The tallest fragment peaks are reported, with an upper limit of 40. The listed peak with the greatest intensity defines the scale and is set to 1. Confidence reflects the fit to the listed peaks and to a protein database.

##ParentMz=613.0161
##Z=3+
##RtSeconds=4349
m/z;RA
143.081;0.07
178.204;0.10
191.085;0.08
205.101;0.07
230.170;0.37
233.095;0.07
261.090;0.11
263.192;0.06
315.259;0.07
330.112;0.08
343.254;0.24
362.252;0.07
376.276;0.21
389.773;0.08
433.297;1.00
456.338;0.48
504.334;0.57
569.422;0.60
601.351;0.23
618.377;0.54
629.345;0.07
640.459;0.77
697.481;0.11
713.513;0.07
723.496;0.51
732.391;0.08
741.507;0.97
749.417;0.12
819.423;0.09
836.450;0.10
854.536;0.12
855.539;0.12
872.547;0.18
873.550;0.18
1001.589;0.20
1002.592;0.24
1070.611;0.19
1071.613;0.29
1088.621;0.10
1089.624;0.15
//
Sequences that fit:
- (tmt)-LLLATMESMNAGK(tmt) [almost certain, 99%]
Modified residues: a TMT 6/10/11-plex tag on the N-terminus and a TMT 6/10/11-plex tag on K13
Calculated monoisotopic mass: 1836.0255 Da
Bond coverage: 12 of 12
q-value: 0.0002
Protein: Aldehyde dehydrogenase, cytosolic 1 (Aldh1a7, O35945)
Protein's organism: Mus musculus
Observed mass: 1836.026 Da
Order not shown by the fragments: none
Peak identities: y(2) 433.297, b(5) 741.507, b(4) 640.459, b(3) 569.422, y(3) 504.334, y(4) 618.377, b(5)-H2O 723.496, b(2) 456.338, tag ion 230.170, b(7) iso1 1002.592, b(1) 343.254, y(4)-NH3 601.351, y(1) 376.276, b(7) 1001.589, b(8)-H2O 1070.611, b(6) iso1 873.550, b(6) 872.547, b(6)-H2O iso1 855.539, y(5) 749.417, b(6)-H2O 854.536, internal-ME 261.090, b(8) 1088.621, y(6) 836.450, y(6)-NH3 819.423, y(5)-NH3 732.391, a(5) 713.513, internal-TM 233.095, internal-TM-CO 205.101, a(1) 315.259

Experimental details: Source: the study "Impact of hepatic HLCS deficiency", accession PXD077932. Sample organism: Mus musculus. Conditions of this sample: run type: fraction series; material: liver; genotype: Hlcs floxed; time: 24 h fasted; tmt mix: eGFP-injected control and iCre-injected Hlcs liver knockout; fraction: 24. The digestion used trypsin. Fragmentation by HCD; spectra measured on Orbitrap Fusion Lumos.